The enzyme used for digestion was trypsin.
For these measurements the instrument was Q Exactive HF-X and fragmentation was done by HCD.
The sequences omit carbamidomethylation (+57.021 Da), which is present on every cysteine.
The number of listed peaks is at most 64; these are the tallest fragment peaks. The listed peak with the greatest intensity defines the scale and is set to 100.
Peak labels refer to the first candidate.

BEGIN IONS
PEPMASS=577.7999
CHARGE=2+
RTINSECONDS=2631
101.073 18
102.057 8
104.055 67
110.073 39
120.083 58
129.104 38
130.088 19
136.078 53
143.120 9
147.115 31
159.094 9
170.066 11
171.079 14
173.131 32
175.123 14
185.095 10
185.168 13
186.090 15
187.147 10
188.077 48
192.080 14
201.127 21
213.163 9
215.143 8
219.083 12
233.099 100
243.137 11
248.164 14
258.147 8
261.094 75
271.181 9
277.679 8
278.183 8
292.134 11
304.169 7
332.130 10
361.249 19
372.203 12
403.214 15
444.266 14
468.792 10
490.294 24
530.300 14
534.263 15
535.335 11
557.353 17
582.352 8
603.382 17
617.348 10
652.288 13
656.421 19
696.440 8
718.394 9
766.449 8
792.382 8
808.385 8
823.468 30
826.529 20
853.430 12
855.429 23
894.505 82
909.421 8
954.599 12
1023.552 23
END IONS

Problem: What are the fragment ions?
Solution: 147.115 y1 +K | 248.164 y2 +T | 361.249 y3 +L | 490.294 y4 +E | 603.382 y5 +I | 766.449 y6 +Y | 823.468 y7 +G | 894.505 y8 +A | 1023.552 y9 +E | 261.094 b2 +ME | 332.130 b3 +A | 129.104 y1-H2O | 130.088 y1-NH3 | 233.099 a2 | 187.147 internal-LT-CO | 215.143 internal-LT | 243.137 internal-IE | 292.134 internal-AGY | 102.057 immonium E | 104.055 immonium M | 136.078 immonium Y

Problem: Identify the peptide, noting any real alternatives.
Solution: MEAGYIELTK [99%]
Another precursor seems to contribute: TVQGLVIAPTR (2+), giving 175.123 y1 | 201.127 b2 | 444.266 y4 | 557.353 y5 | 656.421 y6 | 826.529 y8